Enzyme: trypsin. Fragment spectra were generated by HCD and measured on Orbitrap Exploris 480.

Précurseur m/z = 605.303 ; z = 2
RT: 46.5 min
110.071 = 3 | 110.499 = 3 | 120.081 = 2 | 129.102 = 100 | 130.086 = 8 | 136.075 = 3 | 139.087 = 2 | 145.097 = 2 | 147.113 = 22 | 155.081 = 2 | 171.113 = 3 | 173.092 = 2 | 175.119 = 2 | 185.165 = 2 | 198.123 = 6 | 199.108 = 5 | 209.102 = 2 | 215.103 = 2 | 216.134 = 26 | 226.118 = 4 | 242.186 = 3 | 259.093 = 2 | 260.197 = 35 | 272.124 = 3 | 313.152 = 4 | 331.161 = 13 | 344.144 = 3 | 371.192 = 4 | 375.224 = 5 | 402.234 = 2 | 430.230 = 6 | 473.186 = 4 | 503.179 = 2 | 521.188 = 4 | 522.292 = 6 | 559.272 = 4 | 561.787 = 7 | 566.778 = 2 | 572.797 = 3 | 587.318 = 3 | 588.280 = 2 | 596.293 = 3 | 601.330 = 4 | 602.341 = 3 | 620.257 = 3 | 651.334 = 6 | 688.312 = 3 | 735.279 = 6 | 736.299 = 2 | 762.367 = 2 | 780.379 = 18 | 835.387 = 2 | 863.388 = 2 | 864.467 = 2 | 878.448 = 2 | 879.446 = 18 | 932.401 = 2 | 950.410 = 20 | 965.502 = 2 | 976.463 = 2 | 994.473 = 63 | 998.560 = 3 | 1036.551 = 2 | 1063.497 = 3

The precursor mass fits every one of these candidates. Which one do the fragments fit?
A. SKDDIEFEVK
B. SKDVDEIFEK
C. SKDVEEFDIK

Option C. Matched fragment ions of the b and y series: 13 for A, 9 for B and 17 for C.

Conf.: 0.99
Identified fragments:
ion	m/z
immonium F	120.08
y1-H2O	129.10
y1-NH3	130.09
y1	147.11
b2-H2O	198.12
b2-NH3	199.11
internal DV	215.10
b2	216.13
y2-H2O	242.19
internal EE	259.09
y2	260.20
b3-H2O	313.15
b3	331.16
internal DVE	344.14
y3	375.22
a4	402.23
b4	430.23
internal DVEE	473.19
internal EEFD	521.19
y4	522.29
b5	559.27
y9^2	561.79
p-H2O^2	596.29
y5	651.33
b6	688.31
y6-H2O	762.37
y6	780.38
b7	835.39
y7	879.45
b8-H2O	932.40
b8	950.41
y8-H2O	976.46
y8	994.47
b9	1063.50